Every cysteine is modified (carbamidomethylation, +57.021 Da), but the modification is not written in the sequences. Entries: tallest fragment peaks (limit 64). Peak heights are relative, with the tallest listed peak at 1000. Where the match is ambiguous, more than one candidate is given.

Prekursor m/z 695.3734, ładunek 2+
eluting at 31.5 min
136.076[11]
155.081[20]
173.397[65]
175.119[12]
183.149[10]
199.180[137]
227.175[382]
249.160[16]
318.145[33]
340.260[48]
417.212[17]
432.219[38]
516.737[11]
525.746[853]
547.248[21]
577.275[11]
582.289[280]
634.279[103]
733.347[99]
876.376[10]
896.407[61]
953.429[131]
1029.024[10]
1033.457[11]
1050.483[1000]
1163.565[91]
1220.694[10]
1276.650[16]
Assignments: immonium Y at 136.076 | int(PG) at 155.081 | y1 at 175.119 | a2 at 199.180 | b2 at 227.175 | int(PGY) at 318.145 | b3 at 340.260 | int(PGYV) at 417.212 | y3 at 432.219 | y9-H2O++ at 516.737 | y9++ at 525.746 | y4 at 547.248 | y10++ at 582.289 | y5 at 634.279 | y6 at 733.347 | y7 at 896.407 | y8 at 953.429 | y9-NH3 at 1033.457 | y9 at 1050.483 | y10 at 1163.565 | y11 at 1276.650
Proposed peptide: ILLPGYVSDQER
Probability correct: 99%
Alternatives: none in contention
Modifications: none; Formula: C62H100N16O20; Calculated monoisotopic mass: 1388.7300 Da; Intensity explained: 96%; Backbone bonds with an ion: 10 of 11; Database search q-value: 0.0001; From protein: GDP-mannose-dependent alpha-(1-2)-phosphatidylinositol mannosyltransferase (pimA1, A0A0D8FYY7); Protein positions: 226-237; Neutral mass: 1388.732 Da

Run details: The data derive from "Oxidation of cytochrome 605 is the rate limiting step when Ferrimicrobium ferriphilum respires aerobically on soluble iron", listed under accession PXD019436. Organism: Ferrimicrobium acidiphilum DSM 19497. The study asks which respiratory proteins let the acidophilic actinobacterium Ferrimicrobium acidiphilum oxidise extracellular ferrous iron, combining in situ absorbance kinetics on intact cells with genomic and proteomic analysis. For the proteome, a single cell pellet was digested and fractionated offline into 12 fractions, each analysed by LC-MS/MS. The sample was digested using trypsin. Recorded with HCD fragmentation (instrument: Orbitrap Fusion).